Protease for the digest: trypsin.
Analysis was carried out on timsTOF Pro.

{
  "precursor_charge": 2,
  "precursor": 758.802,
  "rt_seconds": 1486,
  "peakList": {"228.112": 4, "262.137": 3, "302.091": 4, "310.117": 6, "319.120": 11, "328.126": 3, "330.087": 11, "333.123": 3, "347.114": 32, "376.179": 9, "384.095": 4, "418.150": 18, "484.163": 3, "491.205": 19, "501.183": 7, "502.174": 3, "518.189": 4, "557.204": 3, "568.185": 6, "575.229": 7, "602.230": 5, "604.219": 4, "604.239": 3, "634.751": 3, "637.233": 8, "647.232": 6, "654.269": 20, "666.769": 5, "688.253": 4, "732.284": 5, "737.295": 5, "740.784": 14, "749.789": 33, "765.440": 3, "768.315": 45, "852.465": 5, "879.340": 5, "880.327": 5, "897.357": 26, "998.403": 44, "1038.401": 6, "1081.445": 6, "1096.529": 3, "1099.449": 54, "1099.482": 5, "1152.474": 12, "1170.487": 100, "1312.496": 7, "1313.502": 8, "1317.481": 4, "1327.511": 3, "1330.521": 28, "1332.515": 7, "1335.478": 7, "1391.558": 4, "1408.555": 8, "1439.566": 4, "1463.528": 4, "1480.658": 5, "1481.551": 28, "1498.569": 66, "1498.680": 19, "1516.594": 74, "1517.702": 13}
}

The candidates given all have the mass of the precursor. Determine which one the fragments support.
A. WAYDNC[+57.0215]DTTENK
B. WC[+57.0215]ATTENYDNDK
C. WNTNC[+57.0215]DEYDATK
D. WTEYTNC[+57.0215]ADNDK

Best fit: B

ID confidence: very high
Peaks accounted for: y_2 (262.137); y_3 (376.179); y_4 (491.205); y_5 (654.269); y_6 (768.315); y_7 (897.357); y_8 (998.403); y_9 (1099.449); y_10 (1170.487); y_11 (1330.521); b_2 (347.114); b_3 (418.150); y_7-H2O (879.340); y_7-NH3 (880.327); y_9-H2O (1081.445); y_10-H2O (1152.474); y_11-H2O (1312.496); y_11-NH3 (1313.502); b_4-H2O (501.183); b_5-H2O (602.230); a_2 (319.120); prec-H2O 2+ (749.789); prec (1516.594); internal C[+57.0215]AT (333.123)